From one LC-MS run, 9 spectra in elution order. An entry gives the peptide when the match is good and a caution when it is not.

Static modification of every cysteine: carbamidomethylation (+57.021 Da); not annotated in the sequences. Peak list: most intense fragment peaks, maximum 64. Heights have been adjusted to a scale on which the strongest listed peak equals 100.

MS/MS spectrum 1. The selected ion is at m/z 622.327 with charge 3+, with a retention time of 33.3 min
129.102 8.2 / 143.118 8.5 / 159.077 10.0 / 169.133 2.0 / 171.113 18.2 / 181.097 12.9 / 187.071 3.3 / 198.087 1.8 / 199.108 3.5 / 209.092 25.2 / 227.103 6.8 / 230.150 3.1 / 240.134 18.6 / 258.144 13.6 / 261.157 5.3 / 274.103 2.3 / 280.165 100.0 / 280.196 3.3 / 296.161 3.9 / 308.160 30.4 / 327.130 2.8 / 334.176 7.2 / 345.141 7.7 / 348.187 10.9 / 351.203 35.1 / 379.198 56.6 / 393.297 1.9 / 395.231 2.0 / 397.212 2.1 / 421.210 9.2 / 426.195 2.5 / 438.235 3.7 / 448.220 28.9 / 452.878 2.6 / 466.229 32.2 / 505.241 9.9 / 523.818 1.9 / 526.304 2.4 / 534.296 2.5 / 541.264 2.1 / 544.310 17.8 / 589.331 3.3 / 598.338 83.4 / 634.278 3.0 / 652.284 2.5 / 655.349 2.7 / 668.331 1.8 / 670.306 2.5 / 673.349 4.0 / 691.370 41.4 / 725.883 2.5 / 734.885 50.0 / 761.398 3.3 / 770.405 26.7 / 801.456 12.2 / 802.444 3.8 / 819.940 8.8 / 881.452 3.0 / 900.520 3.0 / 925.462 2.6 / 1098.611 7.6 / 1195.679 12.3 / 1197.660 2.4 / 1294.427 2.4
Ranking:
- EPVASGEPPTVKEPVSNK - 99%
Order not shown by the fragments: E1-P2, P9-T10, P14-V15, N17-K18
Marked peaks: 129.102 -> y1-H2O; 143.118 -> int. VA-CO; 159.077 -> int. AS; 171.113 -> int. VA; 187.071 -> int. GE; 199.108 -> a2; 209.092 -> b2-H2O; 227.103 -> b2; 230.150 -> int. KE-CO; 240.134 -> int. KE-H2O; 258.144 -> int. KE; 261.157 -> y2; 274.103 -> int. SGE; 296.161 -> int. PPT; 308.160 -> b3-H2O; 345.141 -> int. ASGE; 348.187 -> y3; 379.198 -> b4-H2O; 395.231 -> int. PPTV; 397.212 -> b4; 466.229 -> b5-H2O; 526.304 -> y5-H2O; 541.264 -> b6; 544.310 -> y5; 589.331 -> y11-H2O++; 598.338 -> y11++; 652.284 -> b7-H2O; 655.349 -> y6-H2O; 670.306 -> b7; 673.349 -> y6; 691.370 -> y13++; 725.883 -> y14-H2O++; 734.885 -> y14++; 761.398 -> y15-H2O++; 770.405 -> y15++; 801.456 -> y7; 819.940 -> y16++; 900.520 -> y8; 1098.611 -> y10; 1195.679 -> y11

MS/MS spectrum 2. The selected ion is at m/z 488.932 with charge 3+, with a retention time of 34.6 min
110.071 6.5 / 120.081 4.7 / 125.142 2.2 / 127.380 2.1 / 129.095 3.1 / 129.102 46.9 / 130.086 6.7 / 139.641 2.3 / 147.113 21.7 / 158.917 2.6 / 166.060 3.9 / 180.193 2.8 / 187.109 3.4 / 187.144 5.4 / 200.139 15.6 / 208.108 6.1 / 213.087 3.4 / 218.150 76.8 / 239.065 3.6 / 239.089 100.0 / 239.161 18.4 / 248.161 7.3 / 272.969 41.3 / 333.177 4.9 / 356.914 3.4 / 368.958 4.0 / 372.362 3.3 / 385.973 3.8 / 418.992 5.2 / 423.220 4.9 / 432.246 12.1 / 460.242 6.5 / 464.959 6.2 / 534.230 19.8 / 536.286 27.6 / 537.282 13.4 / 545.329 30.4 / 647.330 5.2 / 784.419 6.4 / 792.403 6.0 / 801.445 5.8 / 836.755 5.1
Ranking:
- [Acetyl]-HKDLQQQLVDAK - 99%
Order not shown by the fragments: H1-L4
Marked peaks: 110.071 -> Imm-H; 129.102 -> y1-H2O; 130.086 -> y1-NH3; 147.113 -> y1; 200.139 -> y2-H2O; 218.150 -> y2; 333.177 -> y3; 432.246 -> y4; 536.286 -> b4; 545.329 -> y5; 784.419 -> y7-NH3; 792.403 -> b6; 801.445 -> y7

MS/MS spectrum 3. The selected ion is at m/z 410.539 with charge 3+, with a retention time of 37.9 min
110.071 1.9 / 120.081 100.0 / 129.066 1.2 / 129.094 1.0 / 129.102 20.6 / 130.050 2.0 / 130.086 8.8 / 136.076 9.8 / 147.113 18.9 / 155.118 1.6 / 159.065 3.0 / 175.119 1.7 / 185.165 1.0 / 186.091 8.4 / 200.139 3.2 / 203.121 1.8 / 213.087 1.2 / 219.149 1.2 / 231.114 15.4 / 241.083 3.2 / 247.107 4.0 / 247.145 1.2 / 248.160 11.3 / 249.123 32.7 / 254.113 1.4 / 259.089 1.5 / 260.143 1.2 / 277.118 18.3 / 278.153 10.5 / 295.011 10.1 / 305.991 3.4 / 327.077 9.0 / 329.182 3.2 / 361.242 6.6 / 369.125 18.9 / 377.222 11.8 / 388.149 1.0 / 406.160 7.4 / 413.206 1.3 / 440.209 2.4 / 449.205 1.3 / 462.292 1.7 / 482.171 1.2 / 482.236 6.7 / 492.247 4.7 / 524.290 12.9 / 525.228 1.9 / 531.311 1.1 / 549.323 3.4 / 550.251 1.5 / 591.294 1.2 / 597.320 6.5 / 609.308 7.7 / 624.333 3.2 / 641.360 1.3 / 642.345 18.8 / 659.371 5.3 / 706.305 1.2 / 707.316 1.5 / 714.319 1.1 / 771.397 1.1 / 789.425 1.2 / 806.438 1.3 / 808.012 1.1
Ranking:
- FEEFQSTLTK - 99%
Order not shown by the fragments: F1-E2, F4-Q5
Marked peaks: 120.081 -> Imm-F; 129.102 -> y1-H2O; 130.086 -> y1-NH3; 147.113 -> y1; 248.160 -> y2; 249.123 -> a2; 277.118 -> b2; 361.242 -> y3; 388.149 -> b3-H2O; 406.160 -> b3; 462.292 -> y4; 531.311 -> y5-H2O; 549.323 -> y5; 659.371 -> y6-H2O; 806.438 -> y7-H2O

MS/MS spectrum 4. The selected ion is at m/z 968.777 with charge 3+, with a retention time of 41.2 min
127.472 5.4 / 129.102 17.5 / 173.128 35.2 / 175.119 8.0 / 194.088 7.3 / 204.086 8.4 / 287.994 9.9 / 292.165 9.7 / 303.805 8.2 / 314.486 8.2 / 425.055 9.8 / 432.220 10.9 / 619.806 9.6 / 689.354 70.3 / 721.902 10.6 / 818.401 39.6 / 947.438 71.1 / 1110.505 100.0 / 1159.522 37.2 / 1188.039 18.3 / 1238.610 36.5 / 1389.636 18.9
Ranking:
- SIQSDERDDITENYKYEEGSLQER - 90%
Order not shown by the fragments: S1-I10, T11-Y14, G19-L21, Q22-E23
Marked peaks: 173.128 -> a2; 175.119 -> y1; 292.165 -> int. YK; 432.220 -> y3; 619.806 -> y10++; 689.354 -> y6; 818.401 -> y7; 947.438 -> y8; 1110.505 -> y9; 1159.522 -> b10; 1238.610 -> y10

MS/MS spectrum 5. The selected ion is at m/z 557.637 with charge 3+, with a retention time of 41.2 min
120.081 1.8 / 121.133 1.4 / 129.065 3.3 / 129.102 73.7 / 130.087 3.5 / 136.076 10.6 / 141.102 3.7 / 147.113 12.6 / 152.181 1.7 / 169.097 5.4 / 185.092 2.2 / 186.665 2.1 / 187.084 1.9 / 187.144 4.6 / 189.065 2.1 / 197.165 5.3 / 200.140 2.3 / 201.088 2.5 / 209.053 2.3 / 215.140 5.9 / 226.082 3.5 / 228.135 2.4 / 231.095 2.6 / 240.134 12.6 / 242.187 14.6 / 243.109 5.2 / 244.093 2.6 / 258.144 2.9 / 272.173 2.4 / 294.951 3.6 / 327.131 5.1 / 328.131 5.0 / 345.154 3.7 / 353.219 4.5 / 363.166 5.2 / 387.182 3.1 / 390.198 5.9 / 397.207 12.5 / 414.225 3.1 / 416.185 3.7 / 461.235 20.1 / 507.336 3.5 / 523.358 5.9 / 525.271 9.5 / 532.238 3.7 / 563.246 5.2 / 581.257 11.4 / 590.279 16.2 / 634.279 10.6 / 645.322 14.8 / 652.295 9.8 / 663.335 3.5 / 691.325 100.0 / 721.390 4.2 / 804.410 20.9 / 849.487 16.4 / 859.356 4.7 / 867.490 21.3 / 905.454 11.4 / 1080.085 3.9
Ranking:
- KIPAIN[Deamidated]QTITEANEK - 50%
- KIPAINQ[Deamidated]TITEANEK - 45%
Too few site-determining ions to place the modification firmly.
Marked peaks (top candidate): 129.102 -> y1-H2O; 130.087 -> y1-NH3; 141.102 -> int. PA-CO; 147.113 -> y1; 169.097 -> int. PA; 187.144 -> int. TI-CO; 201.088 -> int. EA; 215.140 -> int. TI; 231.095 -> int. TE; 242.187 -> b2; 244.093 -> int. N[Deamidated]Q; 258.144 -> y2-H2O; 390.198 -> y3; 397.207 -> int. PAIN[Deamidated]; 461.235 -> y4; 523.358 -> b5; 590.279 -> y5; 691.325 -> y6; 804.410 -> y7; 849.487 -> b8-H2O; 867.490 -> b8; 905.454 -> y8

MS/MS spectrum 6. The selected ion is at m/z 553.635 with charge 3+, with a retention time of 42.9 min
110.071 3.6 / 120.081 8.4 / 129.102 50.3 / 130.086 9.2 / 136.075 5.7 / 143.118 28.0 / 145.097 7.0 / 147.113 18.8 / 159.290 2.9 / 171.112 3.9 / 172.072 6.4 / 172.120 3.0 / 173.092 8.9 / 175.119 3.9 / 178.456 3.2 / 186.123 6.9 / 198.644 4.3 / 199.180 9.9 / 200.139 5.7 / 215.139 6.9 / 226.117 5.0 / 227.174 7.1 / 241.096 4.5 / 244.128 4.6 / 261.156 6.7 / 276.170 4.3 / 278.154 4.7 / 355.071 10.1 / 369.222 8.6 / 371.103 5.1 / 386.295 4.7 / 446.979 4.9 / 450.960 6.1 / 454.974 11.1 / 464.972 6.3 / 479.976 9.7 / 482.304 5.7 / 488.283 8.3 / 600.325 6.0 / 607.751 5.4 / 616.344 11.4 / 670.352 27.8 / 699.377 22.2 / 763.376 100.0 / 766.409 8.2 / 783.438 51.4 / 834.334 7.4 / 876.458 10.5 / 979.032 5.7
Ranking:
- GLGKEANLLM[Oxidation]QNLNK - 99%
Order not shown by the fragments: G1-L2, G3-N7, N12-L13
Marked peaks: 129.102 -> y1-H2O; 130.086 -> y1-NH3; 143.118 -> a2; 147.113 -> y1; 171.112 -> b2; 186.123 -> int. GK; 199.180 -> int. LL-CO; 200.139 -> a3; 227.174 -> int. LL; 244.128 -> y2-NH3; 261.156 -> y2; 488.283 -> y4; 616.344 -> y5; 670.352 -> b7; 699.377 -> y6-CH4SO; 763.376 -> y6; 766.409 -> b8-NH3; 783.438 -> b8; 876.458 -> y7

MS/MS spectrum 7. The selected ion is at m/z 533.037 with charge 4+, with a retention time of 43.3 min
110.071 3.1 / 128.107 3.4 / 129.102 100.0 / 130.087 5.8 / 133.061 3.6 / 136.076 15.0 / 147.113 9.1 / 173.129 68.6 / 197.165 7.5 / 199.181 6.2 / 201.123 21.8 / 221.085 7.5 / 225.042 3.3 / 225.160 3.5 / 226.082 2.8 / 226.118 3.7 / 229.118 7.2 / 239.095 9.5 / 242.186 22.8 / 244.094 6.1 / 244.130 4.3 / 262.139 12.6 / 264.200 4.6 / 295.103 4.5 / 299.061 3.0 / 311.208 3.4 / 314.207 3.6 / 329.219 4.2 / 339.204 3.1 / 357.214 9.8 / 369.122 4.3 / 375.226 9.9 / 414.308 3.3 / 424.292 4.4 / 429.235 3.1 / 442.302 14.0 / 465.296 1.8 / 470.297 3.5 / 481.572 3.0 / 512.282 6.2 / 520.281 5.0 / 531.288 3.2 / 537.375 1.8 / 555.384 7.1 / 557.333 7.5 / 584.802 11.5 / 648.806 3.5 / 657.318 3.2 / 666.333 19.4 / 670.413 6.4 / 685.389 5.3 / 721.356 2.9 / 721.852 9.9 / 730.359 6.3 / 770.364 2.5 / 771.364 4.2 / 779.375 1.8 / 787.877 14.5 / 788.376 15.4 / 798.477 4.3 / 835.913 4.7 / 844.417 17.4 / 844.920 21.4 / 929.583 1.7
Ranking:
- LKSIIDQYELREEHLDK - 99%
Order not shown by the fragments: L1-K2, L10-R11
Marked peaks: 110.071 -> Imm-H; 129.102 -> y1-H2O; 130.087 -> y1-NH3; 136.076 -> Imm-Y; 147.113 -> y1; 173.129 -> int. SI-CO; 201.123 -> int. SI; 225.160 -> b2-NH3; 229.118 -> int. ID; 242.186 -> b2; 244.094 -> int. DQ; 244.130 -> y2-H2O; 262.139 -> y2; 311.208 -> b3-H2O; 314.207 -> int. SII; 329.219 -> b3; 357.214 -> y3-H2O; 375.226 -> y3; 414.308 -> a4; 424.292 -> b4-H2O; 429.235 -> int. SIID; 442.302 -> b4; 512.282 -> y4; 520.281 -> y8++; 537.375 -> b5-H2O; 555.384 -> b5; 584.802 -> y9++; 666.333 -> y10++; 670.413 -> b6; 721.356 -> y11-H2O++; 721.852 -> y11-NH3++; 730.359 -> y11++; 770.364 -> y6; 787.877 -> y12++; 788.376 -> y12++ isotope; 798.477 -> b7; 844.417 -> y13++; 844.920 -> y13++ isotope

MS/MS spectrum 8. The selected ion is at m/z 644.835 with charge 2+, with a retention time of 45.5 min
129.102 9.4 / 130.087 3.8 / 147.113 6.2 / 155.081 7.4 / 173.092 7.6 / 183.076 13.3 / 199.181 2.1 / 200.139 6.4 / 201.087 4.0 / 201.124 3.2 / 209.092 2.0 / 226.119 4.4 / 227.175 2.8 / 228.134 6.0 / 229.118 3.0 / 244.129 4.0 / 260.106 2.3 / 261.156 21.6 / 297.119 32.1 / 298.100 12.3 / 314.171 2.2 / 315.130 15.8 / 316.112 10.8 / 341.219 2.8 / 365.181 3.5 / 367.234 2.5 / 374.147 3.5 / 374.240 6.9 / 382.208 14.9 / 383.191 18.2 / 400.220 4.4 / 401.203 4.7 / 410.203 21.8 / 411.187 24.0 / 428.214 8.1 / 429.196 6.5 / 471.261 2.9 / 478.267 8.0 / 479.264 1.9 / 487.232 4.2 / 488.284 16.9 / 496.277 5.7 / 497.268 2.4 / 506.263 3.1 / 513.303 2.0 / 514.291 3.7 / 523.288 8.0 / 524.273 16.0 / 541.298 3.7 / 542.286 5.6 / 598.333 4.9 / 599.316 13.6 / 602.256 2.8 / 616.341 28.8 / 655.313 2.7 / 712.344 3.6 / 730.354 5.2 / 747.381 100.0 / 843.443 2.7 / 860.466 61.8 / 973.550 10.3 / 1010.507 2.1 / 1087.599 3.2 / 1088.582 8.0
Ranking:
- EANLLMQNLNK picked at isotope +1 - 70%
- EAN[Deamidated]LLMQNLNK - 20%
Either deamidation, or the instrument picked a heavier isotope.
Marked peaks (top candidate): 129.102 -> y1-H2O; 130.087 -> y1-NH3; 147.113 -> y1; 173.092 -> a2; 183.076 -> b2-H2O; 199.181 -> int. LL-CO; 200.139 -> int. NL-CO; 201.087 -> b2; 227.175 -> int. LL; 228.134 -> int. NL; 244.129 -> y2-NH3; 260.106 -> int. MQ; 261.156 -> y2; 297.119 -> b3-H2O; 298.100 -> b3-NH3; 315.130 -> b3; 341.219 -> int. NLL; 374.147 -> int. MQN; 374.240 -> y3; 400.220 -> a4; 410.203 -> b4-H2O; 411.187 -> b4-NH3; 428.214 -> b4; 487.232 -> int. LMQN; 488.284 -> y4; 513.303 -> a5; 523.288 -> b5-H2O; 524.273 -> b5-NH3; 541.298 -> b5; 599.316 -> y5-NH3; 616.341 -> y5; 655.313 -> b6-NH3; 730.354 -> y6-NH3; 747.381 -> y6; 843.443 -> y7-NH3; 860.466 -> y7; 973.550 -> y8; 1010.507 -> b9-NH3; 1087.599 -> y9

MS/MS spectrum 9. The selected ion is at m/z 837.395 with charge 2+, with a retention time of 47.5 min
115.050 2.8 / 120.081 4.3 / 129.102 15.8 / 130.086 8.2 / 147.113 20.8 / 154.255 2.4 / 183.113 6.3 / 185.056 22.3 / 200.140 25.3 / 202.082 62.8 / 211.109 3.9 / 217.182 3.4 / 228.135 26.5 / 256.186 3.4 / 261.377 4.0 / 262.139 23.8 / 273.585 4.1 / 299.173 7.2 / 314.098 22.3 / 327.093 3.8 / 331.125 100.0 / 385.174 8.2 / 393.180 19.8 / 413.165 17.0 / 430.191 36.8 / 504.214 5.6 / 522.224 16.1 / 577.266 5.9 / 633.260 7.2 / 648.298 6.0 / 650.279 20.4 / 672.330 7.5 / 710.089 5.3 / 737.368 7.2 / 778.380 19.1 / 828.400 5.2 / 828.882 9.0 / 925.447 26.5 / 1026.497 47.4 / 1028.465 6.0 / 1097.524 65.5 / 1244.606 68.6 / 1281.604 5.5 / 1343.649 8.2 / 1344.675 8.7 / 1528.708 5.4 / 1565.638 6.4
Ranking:
- SNEVFATFKQEMDK - 99%
Order not shown by the fragments: S1-N2
Marked peaks: 120.081 -> Imm-F; 129.102 -> y1-H2O; 130.086 -> y1-NH3; 147.113 -> y1; 185.056 -> b2-NH3; 202.082 -> b2; 262.139 -> y2; 314.098 -> b3-NH3; 331.125 -> b3; 393.180 -> y3; 413.165 -> b4-NH3; 430.191 -> b4; 504.214 -> y4-H2O; 522.224 -> y4; 577.266 -> b5; 633.260 -> y5-NH3; 648.298 -> b6; 650.279 -> y5; 672.330 -> y11++; 778.380 -> y6; 828.400 -> parent-H2O++; 828.882 -> parent-NH3++; 925.447 -> y7; 1026.497 -> y8; 1097.524 -> y9; 1244.606 -> y10; 1281.604 -> b11; 1343.649 -> y11

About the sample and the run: Source species: Homo sapiens. Protease used: trypsin. Precursors were fragmented using HCD.